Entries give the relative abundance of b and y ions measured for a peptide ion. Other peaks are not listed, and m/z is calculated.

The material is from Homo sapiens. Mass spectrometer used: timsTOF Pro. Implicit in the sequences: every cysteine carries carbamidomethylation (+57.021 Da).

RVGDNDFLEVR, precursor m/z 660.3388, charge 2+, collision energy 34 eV
<peaks>
1. 256.1768 = 389 = b2
2. 274.1874 = 999 = y2
3. 313.1983 = 382 = b3
4. 428.2252 = 345 = b4
5. 516.3140 = 247 = y4
6. 542.2681 = 290 = b5
7. 657.2951 = 691 = b6
8. 663.3824 = 370 = y5
9. 804.3635 = 370 = b7
10. 892.4523 = 234 = y7
11. 917.4476 = 401 = b8
12. 1007.4792 = 166 = y8
13. 1046.4901 = 598 = b9
14. 1064.5007 = 586 = y9
15. 1145.5586 = 271 = b10
16. 1163.5691 = 314 = y10
</peaks>

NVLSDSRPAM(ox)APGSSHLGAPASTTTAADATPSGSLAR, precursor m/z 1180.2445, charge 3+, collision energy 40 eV
<peaks>
1. 529.2617 = 935 = b5
2. 812.3808 = 640 = b16^2
3. 837.9183 = 717 = y18^2
4. 859.4632 = 474 = y9
5. 868.9229 = 999 = b17^2
6. 932.9521 = 781 = b19^2
7. 958.4896 = 756 = y21^2
8. 981.4785 = 128 = b20^2
9. 1191.0883 = 474 = y26^2
10. 1212.0846 = 704 = b25^2
11. 1217.6121 = 333 = y13
</peaks>

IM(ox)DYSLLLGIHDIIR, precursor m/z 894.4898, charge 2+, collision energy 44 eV
<peaks>
1. 261.1267 = 470 = b2
2. 288.2030 = 101 = y2
3. 376.1537 = 340 = b3
4. 401.2871 = 156 = y3
5. 516.3140 = 152 = y4
6. 539.2170 = 172 = b4
7. 626.2490 = 392 = b5
8. 653.3729 = 383 = y5
9. 739.3331 = 159 = b6
10. 766.4570 = 182 = y6
11. 823.4785 = 999 = y7
12. 852.4172 = 201 = b7
13. 936.5625 = 700 = y8
14. 965.5012 = 217 = b8
15. 1049.6466 = 441 = y9
16. 1162.7307 = 234 = y10
17. 1249.7627 = 230 = y11
18. 1500.7767 = 71 = b13
19. 1527.8529 = 32 = y13
</peaks>

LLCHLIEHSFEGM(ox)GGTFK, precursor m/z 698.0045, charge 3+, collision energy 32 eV
<peaks>
1. 255.1396 = 592 = y5^2
2. 294.1812 = 294 = y2
3. 387.2061 = 113 = b3
4. 495.2235 = 318 = y9^2
5. 508.7709 = 201 = b8^2
6. 509.2718 = 322 = y5
7. 524.2650 = 266 = b4
8. 538.7395 = 258 = y10^2
9. 552.2869 = 487 = b9^2
10. 607.2690 = 999 = y11^2
11. 625.8212 = 230 = b10^2
12. 637.3490 = 169 = b5
13. 656.3073 = 169 = y6
14. 671.7903 = 177 = y12^2
15. 713.3287 = 270 = y7
16. 728.3323 = 266 = y13^2
17. 750.4331 = 165 = b6
18. 784.8743 = 189 = y14^2
19. 842.3713 = 137 = y8
20. 853.4037 = 419 = y15^2
21. 879.4757 = 250 = b7
22. 933.4191 = 246 = y16^2
23. 973.4504 = 322 = b17^2
24. 989.4397 = 210 = y9
25. 989.9611 = 415 = y17^2
26. 1076.4717 = 93 = y10
27. 1342.5732 = 48 = y12
</peaks>

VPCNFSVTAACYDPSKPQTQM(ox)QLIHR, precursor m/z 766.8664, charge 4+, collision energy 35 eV
<peaks>
1. 357.1591 = 389 = b3
2. 425.2619 = 999 = y3
3. 471.2020 = 555 = b4
4. 471.2529 = 436 = y7^2
5. 538.3460 = 357 = y4
6. 618.2704 = 380 = b5
7. 634.3324 = 936 = y10^2
8. 666.4045 = 428 = y5
9. 698.3799 = 111 = y11^2
10. 705.3025 = 500 = b6
11. 741.8959 = 222 = y12^2
12. 790.4223 = 785 = y13^2
13. 804.3709 = 650 = b7
14. 813.4399 = 642 = y6
15. 847.9358 = 333 = y14^2
16. 905.4186 = 278 = b8
17. 929.4674 = 619 = y15^2
18. 941.4985 = 380 = y7
19. 976.4557 = 198 = b9
20. 1009.4828 = 611 = y16^2
21. 1042.5463 = 373 = y8
22. 1045.0013 = 626 = y17^2
23. 1047.4928 = 206 = b10
24. 1080.5199 = 468 = y18^2
25. 1131.0437 = 491 = y19^2
26. 1207.5234 = 206 = b11
27. 1224.0940 = 380 = y21^2
28. 1267.6576 = 389 = y10
29. 1395.7526 = 444 = y11
30. 1485.6138 = 333 = b13
</peaks>

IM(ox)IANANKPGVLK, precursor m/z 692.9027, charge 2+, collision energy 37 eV
<peaks>
1. 260.1969 = 537 = y2
2. 261.1267 = 481 = b2
3. 374.2108 = 584 = b3
4. 445.2479 = 424 = b4
5. 513.3395 = 999 = y5
6. 559.2908 = 462 = b5
7. 630.3279 = 500 = b6
8. 641.4344 = 537 = y6
9. 744.3709 = 490 = b7
10. 755.4774 = 198 = y7
11. 826.5145 = 500 = y8
12. 940.5574 = 547 = y9
13. 1011.5945 = 575 = y10
14. 1124.6786 = 358 = y11
15. 1238.6925 = 339 = b12
</peaks>

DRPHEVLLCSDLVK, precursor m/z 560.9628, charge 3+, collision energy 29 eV
<peaks>
1. 246.1812 = 299 = y2
2. 253.6271 = 180 = b4^2
3. 281.1658 = 205 = y5^2
4. 318.1484 = 430 = b5^2
5. 359.2653 = 235 = y3
6. 361.1811 = 116 = y6^2
7. 367.6826 = 584 = b6^2
8. 417.7231 = 448 = y7^2
9. 424.2247 = 999 = b7^2
10. 474.2922 = 180 = y4
11. 480.7667 = 142 = b8^2
12. 506.2470 = 756 = b4
13. 560.7820 = 195 = b9^2
14. 561.3243 = 395 = y5
15. 635.2896 = 668 = b5
16. 656.8501 = 162 = y11^2
17. 661.8115 = 541 = b11^2
18. 705.3765 = 101 = y12^2
19. 718.3536 = 177 = b12^2
20. 721.3549 = 635 = y6
21. 734.3580 = 180 = b6
22. 767.8878 = 187 = b13^2
23. 783.4271 = 180 = y13^2
24. 834.4390 = 559 = y7
25. 847.4421 = 56 = b7
26. 947.5230 = 212 = y8
27. 960.5261 = 114 = b8
28. 1046.5914 = 25 = y9
29. 1120.5568 = 35 = b9
30. 1175.6340 = 83 = y10
31. 1322.6157 = 119 = b11
</peaks>